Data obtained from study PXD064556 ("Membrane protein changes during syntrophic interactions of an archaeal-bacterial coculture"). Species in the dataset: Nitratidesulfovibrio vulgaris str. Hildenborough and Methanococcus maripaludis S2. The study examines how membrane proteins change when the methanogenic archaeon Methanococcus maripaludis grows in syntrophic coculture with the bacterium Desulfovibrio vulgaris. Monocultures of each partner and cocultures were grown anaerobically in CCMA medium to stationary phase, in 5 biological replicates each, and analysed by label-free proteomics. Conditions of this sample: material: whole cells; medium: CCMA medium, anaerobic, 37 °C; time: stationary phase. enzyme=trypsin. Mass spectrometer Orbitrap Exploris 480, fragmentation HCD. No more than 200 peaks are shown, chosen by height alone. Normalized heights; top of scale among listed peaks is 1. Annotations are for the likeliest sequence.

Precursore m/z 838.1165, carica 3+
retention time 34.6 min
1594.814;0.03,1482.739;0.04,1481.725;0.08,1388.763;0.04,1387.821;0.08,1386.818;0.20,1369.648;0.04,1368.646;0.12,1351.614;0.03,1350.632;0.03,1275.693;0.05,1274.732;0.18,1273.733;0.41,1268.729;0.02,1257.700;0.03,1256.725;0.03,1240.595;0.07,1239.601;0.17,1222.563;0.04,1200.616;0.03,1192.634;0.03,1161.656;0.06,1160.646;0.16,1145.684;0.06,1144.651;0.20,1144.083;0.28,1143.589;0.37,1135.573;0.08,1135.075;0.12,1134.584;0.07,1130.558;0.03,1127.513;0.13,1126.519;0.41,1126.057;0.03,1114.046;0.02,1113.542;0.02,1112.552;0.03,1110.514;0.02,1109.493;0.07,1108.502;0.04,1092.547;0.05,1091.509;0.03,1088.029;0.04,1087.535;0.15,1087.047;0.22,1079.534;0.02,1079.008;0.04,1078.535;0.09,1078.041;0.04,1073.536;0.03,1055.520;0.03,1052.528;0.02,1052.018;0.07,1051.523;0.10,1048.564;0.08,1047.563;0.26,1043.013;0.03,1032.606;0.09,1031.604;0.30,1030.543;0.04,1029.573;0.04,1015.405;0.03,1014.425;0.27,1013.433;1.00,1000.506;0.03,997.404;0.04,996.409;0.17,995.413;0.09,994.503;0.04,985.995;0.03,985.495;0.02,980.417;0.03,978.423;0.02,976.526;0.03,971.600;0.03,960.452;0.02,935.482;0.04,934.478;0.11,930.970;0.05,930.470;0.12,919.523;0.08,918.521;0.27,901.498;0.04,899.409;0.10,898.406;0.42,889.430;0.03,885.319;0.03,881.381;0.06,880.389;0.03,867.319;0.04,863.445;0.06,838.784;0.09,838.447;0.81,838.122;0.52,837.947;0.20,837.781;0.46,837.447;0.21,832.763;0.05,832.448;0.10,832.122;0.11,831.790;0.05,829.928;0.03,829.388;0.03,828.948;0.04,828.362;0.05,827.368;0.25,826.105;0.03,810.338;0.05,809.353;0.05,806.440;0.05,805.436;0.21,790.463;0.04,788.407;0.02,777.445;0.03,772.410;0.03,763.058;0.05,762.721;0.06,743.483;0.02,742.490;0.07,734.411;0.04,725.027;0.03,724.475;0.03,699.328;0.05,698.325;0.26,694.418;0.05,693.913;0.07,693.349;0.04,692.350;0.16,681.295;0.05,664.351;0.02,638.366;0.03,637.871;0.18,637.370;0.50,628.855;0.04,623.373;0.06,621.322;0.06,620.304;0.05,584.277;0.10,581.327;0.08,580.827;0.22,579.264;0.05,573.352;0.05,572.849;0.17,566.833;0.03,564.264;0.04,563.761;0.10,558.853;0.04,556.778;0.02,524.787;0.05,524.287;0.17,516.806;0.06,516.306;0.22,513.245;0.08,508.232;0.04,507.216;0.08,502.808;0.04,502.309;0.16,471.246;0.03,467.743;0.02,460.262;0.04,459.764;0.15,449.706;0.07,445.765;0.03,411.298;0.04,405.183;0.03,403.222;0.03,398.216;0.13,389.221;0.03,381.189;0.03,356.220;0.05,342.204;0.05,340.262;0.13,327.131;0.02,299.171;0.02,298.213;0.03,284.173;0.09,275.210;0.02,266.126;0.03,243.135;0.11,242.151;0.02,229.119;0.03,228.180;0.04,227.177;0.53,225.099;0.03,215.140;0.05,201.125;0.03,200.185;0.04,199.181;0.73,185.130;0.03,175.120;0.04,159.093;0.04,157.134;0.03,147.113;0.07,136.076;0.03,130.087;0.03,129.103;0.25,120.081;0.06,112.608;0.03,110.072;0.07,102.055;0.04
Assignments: {"102.055": "immonium E", "110.072": "immonium H", "129.103": "y1-H2O", "130.087": "y1-NH3", "147.113": "y1", "157.134": "internal-IA-CO", "185.130": "internal-IA", "199.181": "a2", "200.185": "a2 isotope", "201.125": "internal-ID-CO", "215.140": "internal-LE-CO", "227.177": "b2", "228.180": "b2 isotope", "229.119": "internal-ID", "242.151": "internal-QI", "243.135": "internal-LE", "266.126": "internal-QH", "284.173": "y2", "298.213": "internal-IIA", "299.171": "internal-IAN", "340.262": "b3", "342.204": "internal-LID", "356.220": "internal-ILE", "381.189": "y3-NH3", "398.216": "y3", "405.183": "y7-H2O++", "411.298": "b4", "449.706": "y8++", "459.764": "b8++", "460.262": "b8++ isotope", "471.246": "internal-ELID", "507.216": "y9++", "508.232": "internal-NQHQ", "513.245": "y4", "516.306": "b9++", "516.806": "b9++ isotope", "563.761": "y10++", "564.264": "y10++ isotope", "572.849": "b10++", "573.352": "b10++ isotope", "584.277": "y5", "620.304": "y11++", "628.855": "b11-NH3++", "637.370": "b11++", "637.871": "b11++ isotope", "681.295": "y6-NH3", "693.913": "b12++", "694.418": "b12++ isotope", "698.325": "y6", "699.328": "y6 isotope", "725.027": "y19+++", "762.721": "y20+++", "763.058": "y20+++ isotope", "790.463": "b7", "809.353": "y7-H2O", "810.338": "y7-NH3", "827.368": "y7", "880.389": "y8-H2O", "881.381": "y8-NH3", "898.406": "y8", "899.409": "y8 isotope", "901.498": "b8-NH3", "918.521": "b8", "919.523": "b8 isotope", "930.470": "y16++", "930.970": "y16++ isotope", "985.495": "y17-H2O++", "985.995": "y17-H2O++ isotope", "994.503": "y17++", "995.413": "y9-H2O", "996.409": "y9-NH3", "997.404": "y9-NH3 isotope", "1013.433": "y9", "1031.604": "b9", "1032.606": "b9 isotope", "1043.013": "y18-NH3++", "1051.523": "y18++", "1052.018": "y18++ isotope", "1052.528": "y18++ 2nd isotope", "1078.041": "y19-H2O++", "1078.535": "y19-NH3++", "1087.047": "y19++", "1108.502": "y10-H2O", "1109.493": "y10-NH3", "1126.519": "y10", "1127.513": "y10 isotope", "1134.584": "y20-H2O++", "1135.075": "y20-NH3++", "1135.573": "y20-NH3++ isotope", "1143.589": "y20++", "1144.083": "y20++ isotope", "1239.601": "y11", "1240.595": "y11 isotope", "1273.733": "b11", "1274.732": "b11 isotope", "1350.632": "y12-H2O", "1351.614": "y12-NH3", "1368.646": "y12", "1369.648": "y12 isotope", "1386.818": "b12", "1387.821": "b12 isotope", "1481.725": "y13", "1482.739": "y13 isotope", "1594.814": "y14"}
Leading candidate: LIIANQHQILELIDAENADNHK
Probability correct: 99%
Other candidates: none in contention
Formula: C109H178N32O36
Calculated monoisotopic mass: 2511.3082 Da
Matched intensity: 62%
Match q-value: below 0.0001
Organism: Nitratidesulfovibrio vulgaris
Order not shown by the fragments: none